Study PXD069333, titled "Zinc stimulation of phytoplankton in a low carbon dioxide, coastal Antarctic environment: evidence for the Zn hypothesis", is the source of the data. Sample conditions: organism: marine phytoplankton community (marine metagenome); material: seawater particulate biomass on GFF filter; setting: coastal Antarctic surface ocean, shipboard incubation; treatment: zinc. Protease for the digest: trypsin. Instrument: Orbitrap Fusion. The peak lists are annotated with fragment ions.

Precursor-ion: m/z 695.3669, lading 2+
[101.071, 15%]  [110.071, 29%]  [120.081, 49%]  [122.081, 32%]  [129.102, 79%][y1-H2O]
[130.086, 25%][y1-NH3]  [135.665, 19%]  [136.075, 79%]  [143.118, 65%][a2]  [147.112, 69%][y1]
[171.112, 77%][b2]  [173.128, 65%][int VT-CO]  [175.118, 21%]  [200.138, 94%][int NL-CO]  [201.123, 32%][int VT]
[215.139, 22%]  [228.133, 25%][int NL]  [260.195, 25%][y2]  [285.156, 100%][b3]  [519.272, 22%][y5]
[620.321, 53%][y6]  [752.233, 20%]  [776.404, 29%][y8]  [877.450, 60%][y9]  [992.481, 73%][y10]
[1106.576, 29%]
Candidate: VANLDTGVTSGDIK
Probability: 99%
Close rivals: n/a
Molecular formula: C58H100N16O23 | Error: +3.3 ppm | Explained intensity: 74% | Bond coverage: 9 of 13 | Measured neutral mass: 1388.719 Da | Residues whose order the peaks leave open: V1-A2, G7-V8, S10-D12